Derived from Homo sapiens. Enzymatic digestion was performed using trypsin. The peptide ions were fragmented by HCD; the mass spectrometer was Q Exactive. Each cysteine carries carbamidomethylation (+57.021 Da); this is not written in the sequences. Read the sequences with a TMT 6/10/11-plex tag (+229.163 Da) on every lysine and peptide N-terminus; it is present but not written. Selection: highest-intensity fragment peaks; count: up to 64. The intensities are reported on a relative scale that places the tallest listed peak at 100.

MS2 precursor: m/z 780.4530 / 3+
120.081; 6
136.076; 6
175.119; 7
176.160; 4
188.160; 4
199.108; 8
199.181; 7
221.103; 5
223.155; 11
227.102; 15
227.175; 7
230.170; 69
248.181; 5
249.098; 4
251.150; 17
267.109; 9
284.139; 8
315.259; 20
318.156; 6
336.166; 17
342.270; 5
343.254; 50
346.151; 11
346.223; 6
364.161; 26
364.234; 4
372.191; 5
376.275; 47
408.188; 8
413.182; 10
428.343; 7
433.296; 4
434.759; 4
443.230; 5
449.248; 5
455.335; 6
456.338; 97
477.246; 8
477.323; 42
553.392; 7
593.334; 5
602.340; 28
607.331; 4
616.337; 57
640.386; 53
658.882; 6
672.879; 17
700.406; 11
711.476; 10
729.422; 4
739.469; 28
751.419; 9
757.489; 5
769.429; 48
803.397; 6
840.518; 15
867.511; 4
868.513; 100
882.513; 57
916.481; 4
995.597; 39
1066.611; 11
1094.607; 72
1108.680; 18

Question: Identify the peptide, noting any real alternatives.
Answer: ILPWEPEHLILEYTK
Confidence: almost certain, 99%
Alternative assignments: none

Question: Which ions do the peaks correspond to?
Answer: 868.513 [b5] | 456.338 [b2] | 1094.607 [b7] | 230.170 [intact tag] | 616.337 [b8++] | 882.513 [y5] | 640.386 [y3] | 343.254 [b1] | 769.429 [y4] | 376.275 [y1] | 477.323 [y2] | 995.597 [y6] | 739.469 [b4] | 364.161 [int. PEH] | 315.259 [a1] | 1108.680 [y7] | 672.879 [b9++] | 251.150 [int. HL] | 840.518 [a5] | 227.102 [int. EP] | 1066.611 [a7] | 223.155 [int. HL-CO] | 346.151 [int. PEH-H2O] | 711.476 [a4] | 413.182 [int. PWE] | 267.109 [int. EH] | 751.419 [y4-H2O] | 284.139 [int. PW] | 477.246 [int. PEHL] | 199.108 [int. EP-CO] | 428.343 [a2] | 199.181 [int. LI-CO] | 553.392 [b3] | 227.175 [int. LI] | 136.076 [imm Y] | 729.422 [b10++] | 249.098 [int. EH-H2O] | 364.234 [int. HLI] | 607.331 [b8-H2O++]

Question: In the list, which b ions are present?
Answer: b1, b2, b3, b4, b5, b7, b8, b9 and b10.

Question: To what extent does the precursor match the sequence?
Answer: theoretical_mz=780.4520; error=+1.2 ppm.

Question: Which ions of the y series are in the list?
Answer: y1, y2, y3, y4, y5, y6 and y7.